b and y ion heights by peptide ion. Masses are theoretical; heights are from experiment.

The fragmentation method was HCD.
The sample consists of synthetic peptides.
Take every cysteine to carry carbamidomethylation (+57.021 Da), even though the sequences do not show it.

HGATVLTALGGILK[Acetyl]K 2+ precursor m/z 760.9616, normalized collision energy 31
147.113	34	y1
195.088	78	b2
266.125	39	b3
317.218	100	y2
367.172	26	b4
430.302	56	y3
432.751	4	b9^2
461.261	7	b10^2
466.241	41	b5
489.772	6	b11^2
543.386	7	y4
579.325	43	b6
600.408	21	y5
657.429	51	y6
680.373	7	b7
751.410	32	b8
770.513	32	y7
841.551	36	y8
864.494	32	b9
921.515	7	b10
942.598	66	y9
978.537	48	b11
1055.682	83	y10
1091.621	40	b12
1154.751	27	y11
1204.705	38	b13
1255.798	35	y12
1326.836	38	y13
1374.810	7	b14
1383.857	44	y14

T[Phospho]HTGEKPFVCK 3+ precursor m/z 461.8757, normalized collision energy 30
147.113	9	y1
307.143	30	y2
319.080	1	b2
325.670	100	y5^2
389.718	5	y6^2
406.212	24	y3
482.750	8	y8^2
533.273	30	y9^2
553.280	41	y4
601.803	2	y10^2
650.333	75	y5
778.428	3	y6

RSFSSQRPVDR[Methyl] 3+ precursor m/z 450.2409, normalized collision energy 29
189.135	71	y1
250.645	17	y4^2
304.162	3	y2
328.696	3	y5^2
391.209	10	b3
392.725	2	y6^2
403.230	6	y3
425.220	52	b7^2
436.241	7	y7^2
478.241	16	b4
479.757	5	y8^2
500.283	94	y4
523.281	7	b9^2
553.291	17	y9^2
565.273	18	b5
580.794	100	b10^2
596.807	48	y10^2
693.331	14	b6

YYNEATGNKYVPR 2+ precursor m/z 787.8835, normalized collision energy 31
175.119	57	y1
272.172	79	y2
327.134	21	b2
371.240	36	y3
441.177	21	b3
534.303	29	y4
570.219	21	b4
624.820	100	y11^2
662.398	21	y5
706.352	29	y12^2
833.463	50	y7
934.510	100	y8
1005.548	64	y9
1134.590	43	y10
1248.633	36	y11

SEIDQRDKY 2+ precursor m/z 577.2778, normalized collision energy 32
182.081	40	y1
217.082	100	b2
310.176	10	y2
330.166	6	b3
355.185	12	y5^2
412.698	6	y6^2
445.193	6	b4
469.241	39	y7^2
533.762	8	y8^2
581.304	14	y4
709.363	82	y5
729.353	6	b6
824.390	98	y6
844.380	16	b7
937.474	73	y7
972.474	14	b8

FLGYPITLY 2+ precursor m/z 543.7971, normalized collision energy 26
182.081	100	y1
261.160	21	b2
295.165	35	y2
318.181	16	b3
396.213	10	y3
481.245	19	b4
578.297	6	b5
606.350	30	y5
691.381	16	b6
792.429	43	b7
905.513	20	b8

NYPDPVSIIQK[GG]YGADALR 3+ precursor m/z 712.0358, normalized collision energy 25
175.119	2	y1
278.114	18	b2
359.240	2	y3
474.267	2	y4
504.267	1	y8^2
545.304	2	y5
568.296	2	y9^2
602.326	9	y6
624.838	2	y10^2
724.896	2	y12^2
765.389	7	y7
822.957	23	y14^2
880.471	5	y15^2
928.997	100	y16^2
1007.527	4	y8
1135.585	3	y9
1248.670	3	y10
1448.786	2	y12

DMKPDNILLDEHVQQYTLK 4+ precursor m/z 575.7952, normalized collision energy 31
147.113	17	y1
247.075	3	b2
260.197	8	y2
351.150	3	b6^2
361.245	7	y3
375.170	4	b3
508.780	15	y8^2
524.308	6	y4
573.301	20	y9^2
578.289	2	b10^2
587.249	5	b5
610.320	2	y15^3
630.815	34	y10^2
652.366	6	y5
685.369	5	y17^3
687.357	100	y11^2
701.292	56	b6
743.899	73	y12^2
780.425	19	y6
800.441	4	y13^2
814.376	28	b7
879.493	17	y7
927.460	2	b8
963.502	4	y16^2
1016.552	3	y8
1145.595	2	y9
1260.622	3	y10